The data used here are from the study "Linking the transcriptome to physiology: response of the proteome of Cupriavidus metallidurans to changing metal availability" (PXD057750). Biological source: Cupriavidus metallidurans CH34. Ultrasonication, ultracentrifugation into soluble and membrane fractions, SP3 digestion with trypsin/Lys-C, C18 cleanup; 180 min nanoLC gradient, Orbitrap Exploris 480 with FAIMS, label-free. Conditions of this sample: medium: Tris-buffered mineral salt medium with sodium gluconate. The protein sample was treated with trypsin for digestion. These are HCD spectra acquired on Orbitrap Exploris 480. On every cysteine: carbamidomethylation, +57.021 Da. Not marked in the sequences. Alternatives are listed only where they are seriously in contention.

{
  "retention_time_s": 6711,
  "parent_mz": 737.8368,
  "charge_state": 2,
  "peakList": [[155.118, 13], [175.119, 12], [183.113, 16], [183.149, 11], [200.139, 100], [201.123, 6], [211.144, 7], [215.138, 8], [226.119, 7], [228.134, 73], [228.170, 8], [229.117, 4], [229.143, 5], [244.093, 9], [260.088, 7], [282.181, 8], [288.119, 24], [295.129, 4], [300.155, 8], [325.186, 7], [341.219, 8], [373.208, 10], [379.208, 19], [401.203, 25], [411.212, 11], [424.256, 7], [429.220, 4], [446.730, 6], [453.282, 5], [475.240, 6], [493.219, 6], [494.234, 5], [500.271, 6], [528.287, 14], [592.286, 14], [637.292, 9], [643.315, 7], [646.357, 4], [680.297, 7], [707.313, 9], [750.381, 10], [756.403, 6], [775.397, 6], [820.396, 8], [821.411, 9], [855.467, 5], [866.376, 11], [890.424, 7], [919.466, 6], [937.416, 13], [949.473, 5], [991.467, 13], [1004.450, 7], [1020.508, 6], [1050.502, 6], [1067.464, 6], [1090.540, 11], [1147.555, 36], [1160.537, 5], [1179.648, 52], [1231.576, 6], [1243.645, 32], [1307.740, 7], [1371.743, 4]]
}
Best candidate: DQAGVSLSSAELFE with a sodium ion in place of a proton (+21.982 Da) (unlocalised) (about even)
Precursor neutral mass: 1473.659 Da
Explained peaks: 244.093 b2; 295.129 y2; 1004.450 y9; 1067.464 b11; 1160.537 y11; 1231.576 y12